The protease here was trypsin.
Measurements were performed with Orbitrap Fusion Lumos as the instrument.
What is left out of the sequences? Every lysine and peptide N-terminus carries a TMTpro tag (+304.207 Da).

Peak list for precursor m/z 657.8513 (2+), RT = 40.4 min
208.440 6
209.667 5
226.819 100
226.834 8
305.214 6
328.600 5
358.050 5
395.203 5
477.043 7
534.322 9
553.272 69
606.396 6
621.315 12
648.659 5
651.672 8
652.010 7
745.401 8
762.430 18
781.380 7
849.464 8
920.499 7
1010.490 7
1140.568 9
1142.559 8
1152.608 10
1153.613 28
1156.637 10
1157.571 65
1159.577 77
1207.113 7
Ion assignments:
| m/z | ion |
|---|---|
| 553.272 | y(5) |
| 762.430 | b(4) |
| 534.322 | b(2) |
| 849.464 | b(5) |
| 745.401 | b(4)-NH3 |
| 920.499 | b(6) |
| 781.380 | y(7) |
| 305.214 | intact tag |
| 395.203 | y(3) |
Peptide call: TQLDSAGYR
Estimated confidence: 0.99
Modifications: only the fixed ones; Formula: C50[13C]7H92N14[15N]2O19; Theoretical neutral mass: 1313.6900 Da; Mass error: -1.5 ppm; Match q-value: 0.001; Neutral mass: 1313.688 Da